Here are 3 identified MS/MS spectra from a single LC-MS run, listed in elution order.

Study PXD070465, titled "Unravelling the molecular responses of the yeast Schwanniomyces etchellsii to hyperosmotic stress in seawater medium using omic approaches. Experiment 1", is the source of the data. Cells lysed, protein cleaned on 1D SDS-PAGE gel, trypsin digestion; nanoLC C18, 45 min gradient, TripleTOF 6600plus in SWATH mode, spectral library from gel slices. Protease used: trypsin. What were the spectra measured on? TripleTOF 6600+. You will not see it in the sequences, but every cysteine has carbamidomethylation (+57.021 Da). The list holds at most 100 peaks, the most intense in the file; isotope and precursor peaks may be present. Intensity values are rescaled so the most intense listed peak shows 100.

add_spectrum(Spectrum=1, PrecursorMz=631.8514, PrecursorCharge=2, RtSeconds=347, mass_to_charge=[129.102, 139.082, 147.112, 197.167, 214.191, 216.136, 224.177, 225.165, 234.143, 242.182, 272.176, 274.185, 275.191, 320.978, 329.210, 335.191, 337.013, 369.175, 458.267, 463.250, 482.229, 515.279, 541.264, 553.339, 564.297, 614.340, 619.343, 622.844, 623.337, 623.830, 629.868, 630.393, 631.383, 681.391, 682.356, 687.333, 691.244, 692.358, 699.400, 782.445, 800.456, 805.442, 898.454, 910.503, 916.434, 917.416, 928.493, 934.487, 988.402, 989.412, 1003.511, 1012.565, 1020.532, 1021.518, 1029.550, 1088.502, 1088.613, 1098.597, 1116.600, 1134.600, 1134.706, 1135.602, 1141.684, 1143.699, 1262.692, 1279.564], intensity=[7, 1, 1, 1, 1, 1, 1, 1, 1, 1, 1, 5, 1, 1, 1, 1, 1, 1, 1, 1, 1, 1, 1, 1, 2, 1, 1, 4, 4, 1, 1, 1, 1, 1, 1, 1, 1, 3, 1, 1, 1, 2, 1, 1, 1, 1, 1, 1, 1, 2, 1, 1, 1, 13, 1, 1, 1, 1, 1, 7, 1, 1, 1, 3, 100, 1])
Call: KLSEIQTQTSK, probability 99%
Mods: none; Elemental formula: C53H95N15O20; Precursor error: +0.4 ppm
Fragment ions: [(129.10, "y1-H2O"), (147.11, "y1"), (214.19, "a2"), (216.14, "y2-H2O"), (224.18, "b2-H2O"), (234.14, "y2"), (242.18, "b2"), (335.19, "y3"), (458.27, "b4"), (463.25, "y4"), (515.28, "b9²⁺"), (553.34, "b5-H2O"), (564.30, "y5"), (622.84, "precursor-H2O²⁺"), (623.34, "precursor-NH3²⁺"), (681.39, "b6-H2O"), (692.36, "y6"), (699.40, "b6"), (782.45, "b7-H2O"), (800.46, "b7"), (805.44, "y7"), (910.50, "b8-H2O"), (928.49, "b8"), (934.49, "y8"), (1003.51, "y9-H2O"), (1021.52, "y9"), (1029.55, "b9"), (1098.60, "b10-H2O"), (1116.60, "b10"), (1134.60, "y10"), (1135.60, "y10 M+1"), (1262.69, "precursor")]

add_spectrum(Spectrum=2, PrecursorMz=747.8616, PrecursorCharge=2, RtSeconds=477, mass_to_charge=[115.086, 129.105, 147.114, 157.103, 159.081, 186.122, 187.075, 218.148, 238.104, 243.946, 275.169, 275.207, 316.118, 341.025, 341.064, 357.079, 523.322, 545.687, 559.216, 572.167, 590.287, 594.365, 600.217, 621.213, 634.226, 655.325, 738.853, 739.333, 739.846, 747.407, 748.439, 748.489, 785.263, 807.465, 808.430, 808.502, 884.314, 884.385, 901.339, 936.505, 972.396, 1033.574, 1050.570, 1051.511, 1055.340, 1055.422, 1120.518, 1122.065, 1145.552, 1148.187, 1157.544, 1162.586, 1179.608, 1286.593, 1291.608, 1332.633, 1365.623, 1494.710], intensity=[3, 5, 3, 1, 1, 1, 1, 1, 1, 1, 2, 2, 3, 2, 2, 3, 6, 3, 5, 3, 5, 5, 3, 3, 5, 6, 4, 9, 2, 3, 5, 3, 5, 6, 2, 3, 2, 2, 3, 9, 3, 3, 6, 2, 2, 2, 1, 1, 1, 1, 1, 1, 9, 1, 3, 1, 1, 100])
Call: ADEENENVATFKK, probability 90%
Mods: none; Elemental formula: C63H99N17O25; Precursor error: +5.9 ppm
Fragment ions: [(129.11, "y1-H2O"), (147.11, "y1"), (187.08, "b2"), (275.21, "y2"), (316.12, "b3"), (523.32, "y4"), (594.37, "y5"), (738.85, "precursor-H2O²⁺"), (739.33, "precursor-NH3²⁺"), (785.26, "b7-NH3"), (807.47, "y7"), (884.31, "b8-NH3"), (901.34, "b8"), (936.51, "y8"), (972.40, "b9"), (1050.57, "y9"), (1055.42, "b10-H2O"), (1162.59, "y10-NH3"), (1179.61, "y10"), (1291.61, "y11-NH3"), (1494.71, "precursor")]

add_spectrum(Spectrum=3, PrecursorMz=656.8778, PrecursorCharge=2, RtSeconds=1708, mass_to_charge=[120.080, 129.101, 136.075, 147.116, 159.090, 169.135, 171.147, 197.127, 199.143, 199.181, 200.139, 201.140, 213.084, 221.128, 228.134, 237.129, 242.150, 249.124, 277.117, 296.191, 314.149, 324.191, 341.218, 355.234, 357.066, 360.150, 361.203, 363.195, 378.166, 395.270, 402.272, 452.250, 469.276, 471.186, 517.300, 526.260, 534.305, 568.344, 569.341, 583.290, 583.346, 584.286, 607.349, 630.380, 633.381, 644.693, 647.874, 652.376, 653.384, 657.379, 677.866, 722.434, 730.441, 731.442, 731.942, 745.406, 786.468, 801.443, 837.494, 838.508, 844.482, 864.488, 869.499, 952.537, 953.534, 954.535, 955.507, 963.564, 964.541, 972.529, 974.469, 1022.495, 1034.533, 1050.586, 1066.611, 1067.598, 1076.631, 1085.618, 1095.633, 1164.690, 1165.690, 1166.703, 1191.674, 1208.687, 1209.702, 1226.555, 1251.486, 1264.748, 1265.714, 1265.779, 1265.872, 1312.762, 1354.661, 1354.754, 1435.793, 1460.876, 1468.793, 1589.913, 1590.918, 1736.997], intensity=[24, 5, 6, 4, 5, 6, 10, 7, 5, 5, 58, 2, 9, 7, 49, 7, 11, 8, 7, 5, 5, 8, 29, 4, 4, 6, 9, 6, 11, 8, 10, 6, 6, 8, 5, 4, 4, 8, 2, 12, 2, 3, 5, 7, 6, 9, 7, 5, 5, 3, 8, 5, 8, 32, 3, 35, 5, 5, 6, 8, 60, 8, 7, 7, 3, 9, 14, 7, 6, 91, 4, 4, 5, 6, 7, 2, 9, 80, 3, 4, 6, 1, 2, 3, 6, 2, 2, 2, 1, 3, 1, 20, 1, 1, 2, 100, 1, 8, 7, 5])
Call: NLLQVDLDGVVK, probability 99%
Mods: none; Elemental formula: C58H101N15O19; Precursor error: +0.9 ppm
Fragment ions: [(129.10, "y1-H2O"), (171.15, "int. VV-CO"), (199.14, "int. VV"), (200.14, "a2"), (201.14, "a2 M+1"), (228.13, "b2"), (242.15, "int. LQ"), (324.19, "b3-NH3"), (341.22, "b3"), (355.23, "int. LLQ"), (402.27, "y4"), (452.25, "b4-NH3"), (469.28, "b4"), (517.30, "y5"), (534.31, "y10-H2O²⁺"), (568.34, "b5"), (630.38, "y6"), (647.87, "precursor-H2O²⁺"), (745.41, "y7"), (844.48, "y8"), (955.51, "y9-NH3"), (972.53, "y9"), (1067.60, "y10-H2O"), (1085.62, "y10")]